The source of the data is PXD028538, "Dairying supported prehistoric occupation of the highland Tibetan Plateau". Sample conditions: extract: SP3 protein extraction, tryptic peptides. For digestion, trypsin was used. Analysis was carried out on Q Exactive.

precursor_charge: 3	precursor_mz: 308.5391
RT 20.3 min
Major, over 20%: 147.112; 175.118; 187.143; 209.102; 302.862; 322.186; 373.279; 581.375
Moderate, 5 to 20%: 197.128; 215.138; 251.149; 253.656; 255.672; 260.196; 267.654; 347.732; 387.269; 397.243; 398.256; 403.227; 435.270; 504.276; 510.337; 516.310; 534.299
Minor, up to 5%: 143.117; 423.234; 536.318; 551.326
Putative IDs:
- KTLAHLLK 99%
Modifications: none | Elemental formula: C43H78N12O10 | Matched intensity: 86% | Residues the ladder does not order: none
Peaks accounted for: 147.112 [y1], 260.196 [y2], 373.279 [y3], 187.143 [y3++], 510.337 [y4], 255.672 [y4++], 581.375 [y5], 347.732 [y6++], 398.256 [y7++], 551.326 [b5], 397.243 [b4-NH3], 534.299 [b5-NH3], 267.654 [b5-NH3++], 302.862 [parent-NH3+++], 197.128 [internal-TL-H2O], 209.102 [internal-AH], 215.138 [internal-TL], 251.149 [internal-HL], 322.186 [internal-LAH], 423.234 [internal-TLAH], 435.270 [internal-LAHL]